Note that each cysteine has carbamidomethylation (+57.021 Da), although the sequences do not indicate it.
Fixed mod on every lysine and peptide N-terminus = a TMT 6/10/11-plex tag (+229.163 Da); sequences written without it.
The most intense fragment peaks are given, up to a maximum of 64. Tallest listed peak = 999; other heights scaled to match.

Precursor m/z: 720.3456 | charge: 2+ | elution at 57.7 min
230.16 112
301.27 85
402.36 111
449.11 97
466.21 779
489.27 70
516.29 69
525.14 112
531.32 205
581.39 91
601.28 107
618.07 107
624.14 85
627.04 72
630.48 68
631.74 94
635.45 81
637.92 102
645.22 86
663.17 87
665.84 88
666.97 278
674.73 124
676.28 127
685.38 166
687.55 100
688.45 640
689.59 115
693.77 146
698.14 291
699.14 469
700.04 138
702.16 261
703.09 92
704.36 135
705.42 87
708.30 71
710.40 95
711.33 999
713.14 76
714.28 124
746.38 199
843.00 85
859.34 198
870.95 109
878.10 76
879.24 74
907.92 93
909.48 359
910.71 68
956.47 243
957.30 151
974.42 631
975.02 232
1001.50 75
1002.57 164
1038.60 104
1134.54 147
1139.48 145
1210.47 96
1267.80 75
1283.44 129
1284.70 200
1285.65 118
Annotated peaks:
- y3, 466.21
- y7, 909.48
- y9, 1139.48
- b1, 301.27
- b2, 402.36
- b3, 531.32
- b5, 746.38
- b6, 859.34
- b7, 974.42
- b8, 1134.54
- y5-H2O, 676.28
- b7-H2O, 956.47
- prec-H2O(2+), 711.33
- b7-H2O iso1, 957.30
Candidates, best first:
  ATESQIDCMR | 99%
Formula: C54[13C]4H99N16[15N]O21S2; Error: +1.3 ppm; Share of listed intensity explained: 40%; Bond coverage: 7 of 9; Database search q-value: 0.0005; Protein: F-box domain-containing protein (PAPYR_2008, A0ABQ8UQK3); Protein positions: 1871-1880; Order not fixed by the main ion series: S4-Q5, M9-R10

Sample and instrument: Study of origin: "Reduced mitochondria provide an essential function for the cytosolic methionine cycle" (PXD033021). In terms of species, the sample is from Paratrimastix pyriformis. Sample details: material: cells; tmt channels: differential centrifugation subcellular fractions (LOPIT). Digestion was done with trypsin. Fragmentation was carried out by CID, with Orbitrap Fusion as the instrument. Fragment tolerance: 0.5 m/z.